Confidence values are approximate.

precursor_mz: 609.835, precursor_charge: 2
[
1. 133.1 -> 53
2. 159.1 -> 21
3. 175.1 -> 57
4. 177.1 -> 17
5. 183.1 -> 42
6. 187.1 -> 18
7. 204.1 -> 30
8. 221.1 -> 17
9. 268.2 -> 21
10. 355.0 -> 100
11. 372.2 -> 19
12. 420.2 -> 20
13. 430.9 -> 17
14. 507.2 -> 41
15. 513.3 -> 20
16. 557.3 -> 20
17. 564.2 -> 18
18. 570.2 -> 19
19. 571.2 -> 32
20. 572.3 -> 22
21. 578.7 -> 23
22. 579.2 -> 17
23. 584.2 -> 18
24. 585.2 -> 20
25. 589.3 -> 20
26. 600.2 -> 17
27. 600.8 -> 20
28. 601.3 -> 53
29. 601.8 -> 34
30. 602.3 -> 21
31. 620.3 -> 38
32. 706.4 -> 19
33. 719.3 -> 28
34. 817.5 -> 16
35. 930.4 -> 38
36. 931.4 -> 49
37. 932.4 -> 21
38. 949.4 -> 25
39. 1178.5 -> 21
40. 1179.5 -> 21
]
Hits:
1. RLNEISSMIR: 90%
Chemical formula: C50H91N17O16S | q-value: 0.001 | Neutral mass: 1217.655 Da | Order not fixed by the main ion series: R1-L2, N3-E4, I5-M8
Peak labels:
175.1 → y(1)
931.4 → b(8)
949.4 → y(8)
932.4 → b(8) 13C
513.3 → b(4)
600.8 → prec-H2O²⁺
706.4 → y(6)
817.5 → y(7)-H2O

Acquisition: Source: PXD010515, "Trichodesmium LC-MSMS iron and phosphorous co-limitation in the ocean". Sample: Trichodesmium erythraeum IMS101. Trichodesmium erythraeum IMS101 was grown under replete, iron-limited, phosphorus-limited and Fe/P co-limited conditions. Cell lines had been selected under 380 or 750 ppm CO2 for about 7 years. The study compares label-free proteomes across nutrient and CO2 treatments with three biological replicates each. The sample: strain: IMS101. Protease: trypsin. What were the spectra measured on? Orbitrap Fusion. Fragment masses are of low resolution, good to about 0.5 m/z.